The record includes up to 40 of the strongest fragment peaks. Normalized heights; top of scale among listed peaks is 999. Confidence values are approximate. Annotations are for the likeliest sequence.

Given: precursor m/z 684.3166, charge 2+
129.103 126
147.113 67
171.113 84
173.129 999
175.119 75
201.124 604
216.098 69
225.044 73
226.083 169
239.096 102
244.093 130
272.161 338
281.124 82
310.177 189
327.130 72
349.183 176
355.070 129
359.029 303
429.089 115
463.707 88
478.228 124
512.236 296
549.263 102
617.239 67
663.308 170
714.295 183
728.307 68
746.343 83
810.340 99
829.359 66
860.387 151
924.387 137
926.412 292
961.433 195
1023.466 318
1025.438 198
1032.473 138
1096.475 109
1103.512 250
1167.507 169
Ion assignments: y1 (175.119), y3 (349.183), y4 (478.228), y5 (549.263), y6 (663.308), y7 (810.340), y8 (924.387), y9 (1025.438), y10 (1096.475), y11 (1167.507), b2 (201.124), b3 (272.161), y7-64 (746.343), y8-64 (860.387), y9-64 (961.433), y10-64 (1032.473), y11-64 (1103.512), a2 (173.129), internal VA (171.113), internal TN (216.098)
Ranked matches:
* TVAATNM[+15.9949]NAESSR, probability 0.99
Modified residues: oxidation on M7 | Formula: C52H90N18O23S | Bonds covered: 10 of 12 | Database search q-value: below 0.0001 | Neutral mass: 1366.619 Da

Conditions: Organism of origin: Drosophila melanogaster. enzyme=trypsin. Recorded with HCD fragmentation (instrument: Q Exactive).